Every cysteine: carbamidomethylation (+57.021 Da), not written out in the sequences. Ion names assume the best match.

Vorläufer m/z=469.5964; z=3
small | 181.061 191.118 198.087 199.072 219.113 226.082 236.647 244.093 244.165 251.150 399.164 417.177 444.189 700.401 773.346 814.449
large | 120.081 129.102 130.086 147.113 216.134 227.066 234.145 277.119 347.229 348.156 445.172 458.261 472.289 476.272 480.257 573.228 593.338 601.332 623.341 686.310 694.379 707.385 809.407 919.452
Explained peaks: y4++ 236.647, b2 251.150, y4 472.289, b4 480.257, b5 593.338, y5 601.332, y6 700.401, b6 707.385, y7 814.449
Suggested sequence: HLTQINVEPLSR
Posterior probability: 99%
Precursor error: -0.3 ppm
Matched intensity: 18%
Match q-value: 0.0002
Measured neutral mass: 1405.767 Da
Order taken from the database: H1-L2, T3-Q4, P9-R12

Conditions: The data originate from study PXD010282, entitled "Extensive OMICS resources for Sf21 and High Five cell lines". Species in the dataset: Spodoptera frugiperda and Trichoplusia ni. Conditions of this sample: strain: High Five; material: cells; extract: tryptic peptides, high pH reversed-phase prefractionated; method: MaxQuant Andromeda peak list, HCD FTMS. The peptides result from digestion with trypsin. Processing: isotope clusters collapsed and converted to charge 1; other peaks left as measured.